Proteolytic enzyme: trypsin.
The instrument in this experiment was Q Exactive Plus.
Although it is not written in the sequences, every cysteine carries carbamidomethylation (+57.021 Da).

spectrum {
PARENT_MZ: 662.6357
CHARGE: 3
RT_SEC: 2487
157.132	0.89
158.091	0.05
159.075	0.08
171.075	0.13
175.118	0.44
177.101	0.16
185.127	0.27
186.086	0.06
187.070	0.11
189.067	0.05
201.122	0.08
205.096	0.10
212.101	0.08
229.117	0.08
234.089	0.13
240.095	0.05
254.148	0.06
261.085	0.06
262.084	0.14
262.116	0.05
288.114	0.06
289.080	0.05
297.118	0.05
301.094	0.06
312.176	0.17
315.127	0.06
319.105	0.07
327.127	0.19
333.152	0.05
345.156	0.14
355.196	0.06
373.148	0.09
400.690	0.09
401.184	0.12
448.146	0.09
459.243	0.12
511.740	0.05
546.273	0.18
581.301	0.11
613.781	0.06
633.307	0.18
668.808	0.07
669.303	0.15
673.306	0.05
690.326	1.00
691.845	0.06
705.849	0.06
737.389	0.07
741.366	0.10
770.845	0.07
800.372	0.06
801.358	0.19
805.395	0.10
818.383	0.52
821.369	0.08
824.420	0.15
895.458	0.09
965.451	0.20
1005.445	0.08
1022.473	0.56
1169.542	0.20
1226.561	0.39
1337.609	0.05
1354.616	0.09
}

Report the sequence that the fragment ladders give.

Neutral mass 1984.885 Da (precursor m/z 662.6357, 3+).

y series (read from the C-terminus; start 19.018, water plus a proton):
y1 175.118: +156.100 = R
y2 312.176: +137.058 = H
y3 459.243: +147.067 = F
y4 546.273: +87.030 = S
y5 633.307: +87.034 = S
y6 690.326: +57.019 = G
y7 818.383: +128.057 = Q
y8 965.451: +147.068 = F
y9 1022.473: +57.022 = G
y10 1169.542: +147.069 = F
y11 1226.561: +57.019 = G
y12 1354.616: +128.055 = Q
Going from the last y ion to the whole peptide (MH+): 631.28 = a gap, not read here

The b ladder begins at 1.007 (a proton) and is read from the N-terminus:
b2 185.127: +184.120 = a gap, perhaps A + L/I
b3 345.156: +160.029 = C(+57.02)

Between the cleavages of b 345.156 and y 1354.616, by the precursor mass: 287.13 = a gap, perhaps M + R, or T + W

These steps get as far as <gap 184.120>C<gap 287.13>QGFGFQGSSFHR, leaving the gaps open.

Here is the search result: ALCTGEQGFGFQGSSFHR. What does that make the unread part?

184.120 = AL (calculated 184.121)
287.13 = TGE (calculated 287.112)
Total: 1984.885 Da calculated, 1984.885 Da from the precursor.

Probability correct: 0.99
Marked peaks:
m/z 157.13: a2
m/z 158.09: y1-NH3
m/z 159.08: int. TG
m/z 175.12: y1
m/z 177.10: int. GF-CO
m/z 185.13: b2
m/z 186.09: int. QG
m/z 187.07: int. GE
m/z 205.10: int. GF
m/z 234.09: int. CT-CO
m/z 262.08: int. CT
m/z 262.12: int. GFG
m/z 288.11: int. TGE
m/z 297.12: int. GEQ-H2O
m/z 301.09: int. CTG-H2O
m/z 312.18: y2
m/z 315.13: int. GEQ
m/z 319.11: int. CTG
m/z 333.15: int. QGF
m/z 345.16: b3
m/z 400.69: y7-H2O²⁺
m/z 401.18: y7-NH3²⁺
m/z 448.15: int. CTGE
m/z 459.24: y3
m/z 511.74: y9²⁺
m/z 546.27: y4
m/z 613.78: y11²⁺
m/z 633.31: y5
m/z 668.81: y12-H2O²⁺
m/z 669.30: y12-NH3²⁺
m/z 673.31: y6-NH3
m/z 690.33: y6
m/z 770.85: y14²⁺
m/z 800.37: y7-H2O
m/z 801.36: y7-NH3
m/z 818.38: y7
m/z 821.37: y15²⁺
m/z 965.45: y8
m/z 1005.45: y9-NH3
m/z 1022.47: y9
m/z 1169.54: y10
m/z 1226.56: y11
m/z 1354.62: y12